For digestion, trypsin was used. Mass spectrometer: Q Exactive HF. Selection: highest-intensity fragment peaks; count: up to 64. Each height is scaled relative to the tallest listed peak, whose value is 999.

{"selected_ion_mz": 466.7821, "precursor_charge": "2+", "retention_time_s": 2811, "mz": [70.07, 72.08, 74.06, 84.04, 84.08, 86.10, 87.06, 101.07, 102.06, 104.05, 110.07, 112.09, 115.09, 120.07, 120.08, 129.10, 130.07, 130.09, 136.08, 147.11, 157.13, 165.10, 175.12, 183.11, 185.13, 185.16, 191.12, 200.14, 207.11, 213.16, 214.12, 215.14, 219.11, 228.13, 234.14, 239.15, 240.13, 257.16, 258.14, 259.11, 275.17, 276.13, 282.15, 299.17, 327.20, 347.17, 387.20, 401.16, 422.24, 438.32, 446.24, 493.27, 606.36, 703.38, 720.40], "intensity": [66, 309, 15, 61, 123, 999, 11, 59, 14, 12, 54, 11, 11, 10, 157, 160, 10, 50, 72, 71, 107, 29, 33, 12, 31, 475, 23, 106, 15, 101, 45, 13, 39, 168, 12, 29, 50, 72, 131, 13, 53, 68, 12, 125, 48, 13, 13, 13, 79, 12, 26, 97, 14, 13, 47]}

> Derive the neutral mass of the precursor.
931.550 Da, found by subtracting 1.00728 from the m/z and multiplying the difference by 2.

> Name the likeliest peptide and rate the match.
LVNIAFQK [secure]

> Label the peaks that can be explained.
imm. V = 72.08; imm. Q-17 = 84.04; imm. K-17 = 84.08; imm. L/I = 86.10; imm. N = 87.06; imm. Q = 101.07; imm. F = 120.08; y1-18 = 129.10; y1-17 = 130.09; y1 = 147.11; int(IA-28) = 157.13; int(IA) = 185.13; a2 = 185.16; int(AF-28) = 191.12; int(NI-28) = 200.14; b2 = 213.16; int(VN) = 214.12; int(AF) = 219.11; int(NI) = 228.13; y2-18 = 257.16; y2-17 = 258.14; y2 = 275.17; int(FQ) = 276.13; int(NIA) = 299.17; b3 = 327.20; int(AFQ) = 347.17; y3 = 422.24; int(NIAF) = 446.24; y4 = 493.27; y5 = 606.36; y6-17 = 703.38; y6 = 720.40

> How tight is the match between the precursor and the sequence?
The m/z should be 466.7818 in theory, so the error is +0.6 ppm.

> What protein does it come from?
NADPH2:quinone reductase (SAMN04488557_0835, A0A1I7MZA8, Hyphomicrobium facile), residues 240 to 247.

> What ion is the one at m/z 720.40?
m/z 720.40 is labelled y6, which refers to the last 6 residues (NIAFQK), charge 1+.

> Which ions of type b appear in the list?
b2 and b3.